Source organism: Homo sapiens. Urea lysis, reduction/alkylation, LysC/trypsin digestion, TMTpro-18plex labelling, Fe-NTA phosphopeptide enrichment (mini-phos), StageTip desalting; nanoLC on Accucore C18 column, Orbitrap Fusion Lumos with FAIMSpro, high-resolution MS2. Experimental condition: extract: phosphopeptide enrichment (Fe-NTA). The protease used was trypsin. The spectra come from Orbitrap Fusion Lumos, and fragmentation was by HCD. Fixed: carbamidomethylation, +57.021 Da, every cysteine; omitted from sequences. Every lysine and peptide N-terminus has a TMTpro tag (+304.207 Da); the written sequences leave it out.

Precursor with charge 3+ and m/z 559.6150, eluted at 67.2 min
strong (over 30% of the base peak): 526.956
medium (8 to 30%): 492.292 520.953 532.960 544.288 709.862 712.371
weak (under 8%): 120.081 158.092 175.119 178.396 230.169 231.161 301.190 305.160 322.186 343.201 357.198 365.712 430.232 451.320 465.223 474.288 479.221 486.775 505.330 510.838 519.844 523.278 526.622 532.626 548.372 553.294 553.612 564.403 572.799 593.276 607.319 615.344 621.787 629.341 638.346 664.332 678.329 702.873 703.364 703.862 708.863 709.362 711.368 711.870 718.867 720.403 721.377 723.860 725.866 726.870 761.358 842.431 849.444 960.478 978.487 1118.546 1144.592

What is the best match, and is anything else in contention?
1) RAS[Phospho]EELDGLFR 0.99

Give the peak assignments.
| m/z | ion |
|---|---|
| 526.956 | precursor-H3PO4^3 |
| 492.292 | y4 |
| 544.288 | b7-H3PO4^2 |
| 607.319 | y5 |
| 175.119 | y1 |
| 572.799 | b8-H3PO4^2 |
| 301.190 | b3-H3PO4^2 |
| 120.081 | imm. F |
| 720.403 | y6 |
| 365.712 | b4-H3PO4^2 |
| 629.341 | b9-H3PO4^2 |
| 978.487 | y8 |
| 849.444 | y7 |
| 479.221 | b5^2 |
| 430.232 | b5-H3PO4^2 |
| 553.612 | precursor-H2O^3 |
| 305.160 | y2-NH3 |
| 593.276 | b7^2 |
| 702.873 | b10-H3PO4^2 |
| 1118.546 | y10-H3PO4 |
| 231.161 | b1^2 |
| 158.092 | y1-NH3 |
| 678.329 | b9^2 |
| 486.775 | b6-H3PO4^2 |
| 621.787 | b8^2 |
| 1144.592 | b8-H3PO4 |
| 960.478 | y8-H2O |
| 322.186 | y2 |

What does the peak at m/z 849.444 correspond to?
The peak at m/z 849.444 is y7: the last 7 residues (ELDGLFR), charge 1+.

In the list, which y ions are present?
y1, y2, y4, y5, y6, y7 and y8.

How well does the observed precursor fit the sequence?
The deviation from the calculated m/z of 559.6158 is -1.4 ppm.